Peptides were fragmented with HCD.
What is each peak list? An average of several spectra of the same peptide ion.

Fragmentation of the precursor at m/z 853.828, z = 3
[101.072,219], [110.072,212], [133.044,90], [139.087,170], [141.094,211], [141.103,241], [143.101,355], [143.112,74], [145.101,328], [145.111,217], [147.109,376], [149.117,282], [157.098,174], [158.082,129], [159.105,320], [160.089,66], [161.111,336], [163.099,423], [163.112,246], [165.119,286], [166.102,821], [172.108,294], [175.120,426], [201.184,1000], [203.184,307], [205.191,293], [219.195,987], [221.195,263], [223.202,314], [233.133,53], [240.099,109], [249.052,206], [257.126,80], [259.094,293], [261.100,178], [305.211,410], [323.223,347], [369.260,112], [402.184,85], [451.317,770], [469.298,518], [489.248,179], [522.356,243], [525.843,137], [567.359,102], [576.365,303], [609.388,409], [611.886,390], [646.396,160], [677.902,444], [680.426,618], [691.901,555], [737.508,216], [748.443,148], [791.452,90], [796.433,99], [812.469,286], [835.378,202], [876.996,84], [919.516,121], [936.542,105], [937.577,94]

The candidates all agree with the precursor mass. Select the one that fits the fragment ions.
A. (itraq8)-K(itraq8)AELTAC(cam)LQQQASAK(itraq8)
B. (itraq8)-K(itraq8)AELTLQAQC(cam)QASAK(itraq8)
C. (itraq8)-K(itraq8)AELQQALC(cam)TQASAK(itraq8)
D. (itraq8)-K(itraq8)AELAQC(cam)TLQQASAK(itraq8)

It's A: (itraq8)-K(itraq8)AELTAC(cam)LQQQASAK(itraq8). Matched b and y fragment ions: 14 for A, 10 for B, 9 for C and 11 for D.

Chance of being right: 99%
Peaks accounted for: 451.317: y1 | 522.356: y2 | 609.388: y3 | 680.426: y4 | 936.542: y6 | 737.508: b1 | 369.260: b1++ | 469.298: b3++ | 525.843: b4++ | 576.365: b5++ | 611.886: b6++ | 691.901: b7++ | 748.443: b8++ | 812.469: b9++ | 791.452: y5-NH3 | 919.516: y6-NH3 | 567.359: b5-H2O++ | 402.184: int C(cam)LQ | 101.072: Imm-Q | 133.044: Imm-C(cam) | 305.211: tag ion